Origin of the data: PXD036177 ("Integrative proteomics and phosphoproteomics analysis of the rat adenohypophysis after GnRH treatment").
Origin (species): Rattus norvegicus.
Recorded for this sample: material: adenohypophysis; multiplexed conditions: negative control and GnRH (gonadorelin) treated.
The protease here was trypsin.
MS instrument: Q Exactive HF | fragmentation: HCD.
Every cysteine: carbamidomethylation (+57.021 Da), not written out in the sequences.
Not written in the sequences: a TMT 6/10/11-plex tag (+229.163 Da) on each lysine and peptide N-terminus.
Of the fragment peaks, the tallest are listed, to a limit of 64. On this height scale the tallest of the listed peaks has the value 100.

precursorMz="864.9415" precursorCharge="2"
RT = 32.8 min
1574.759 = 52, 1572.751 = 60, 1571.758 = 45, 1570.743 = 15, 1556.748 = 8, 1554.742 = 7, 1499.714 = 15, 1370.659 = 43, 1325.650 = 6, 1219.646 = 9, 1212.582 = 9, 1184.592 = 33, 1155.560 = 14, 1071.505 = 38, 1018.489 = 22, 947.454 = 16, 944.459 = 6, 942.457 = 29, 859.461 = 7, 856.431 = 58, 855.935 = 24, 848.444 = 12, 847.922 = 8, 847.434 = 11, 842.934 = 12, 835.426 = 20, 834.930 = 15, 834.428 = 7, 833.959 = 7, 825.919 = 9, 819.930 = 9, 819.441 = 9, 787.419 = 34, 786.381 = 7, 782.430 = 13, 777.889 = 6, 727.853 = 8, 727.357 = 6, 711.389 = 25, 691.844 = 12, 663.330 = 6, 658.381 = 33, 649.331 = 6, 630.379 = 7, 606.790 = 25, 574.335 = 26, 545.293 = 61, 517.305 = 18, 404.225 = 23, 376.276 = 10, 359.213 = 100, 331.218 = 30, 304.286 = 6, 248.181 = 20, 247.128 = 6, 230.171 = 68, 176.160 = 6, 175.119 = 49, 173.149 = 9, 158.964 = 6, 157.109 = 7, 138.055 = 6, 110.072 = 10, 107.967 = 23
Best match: EWIECAHGIGATR
Assignment confidence: high, 99%
Modifications: only the fixed ones | Theoretical neutral mass: 1727.8616 Da | Observed mass: 1727.868 Da
Fragment matches:
1574.759 = 52 "?", 1572.751 = 60 "?", 1571.758 = 45 "?", 1570.743 = 15 "?", 1556.748 = 8 "?", 1554.742 = 7 "b12", 1499.714 = 15 "?", 1370.659 = 43 "y12", 1325.650 = 6 "b9", 1219.646 = 9 "?", 1212.582 = 9 "b8", 1184.592 = 33 "y11", 1155.560 = 14 "b7", 1071.505 = 38 "y10", 1018.489 = 22 "b6", 947.454 = 16 "b5", 944.459 = 6 "?", 942.457 = 29 "y9", 859.461 = 7 "?", 856.431 = 58 "p-NH3 2+", 855.935 = 24 "p-H2O 2+", 848.444 = 12 "?", 847.922 = 8 "?", 847.434 = 11 "?", 842.934 = 12 "?", 835.426 = 20 "?", 834.930 = 15 "?", 834.428 = 7 "?", 833.959 = 7 "?", 825.919 = 9 "?", 819.930 = 9 "?", 819.441 = 9 "?", 787.419 = 34 "b4", 786.381 = 7 "?", 782.430 = 13 "y8", 777.889 = 6 "b12 2+", 727.853 = 8 "b11 2+ iso1", 727.357 = 6 "b11 2+", 711.389 = 25 "y7", 691.844 = 12 "b10 2+", 663.330 = 6 "b9 2+", 658.381 = 33 "b3", 649.331 = 6 "?", 630.379 = 7 "a3", 606.790 = 25 "b8 2+", 574.335 = 26 "y6", 545.293 = 61 "b2", 517.305 = 18 "y5", 404.225 = 23 "y4", 376.276 = 10 "?", 359.213 = 100 "b1", 331.218 = 30 "a1", 304.286 = 6 "?", 248.181 = 20 "?", 247.128 = 6 "?", 230.171 = 68 "intact tag", 176.160 = 6 "?", 175.119 = 49 "y1", 173.149 = 9 "?", 158.964 = 6 "?", 157.109 = 7 "y1-H2O", 138.055 = 6 "?", 110.072 = 10 "immonium H", 107.967 = 23 "?"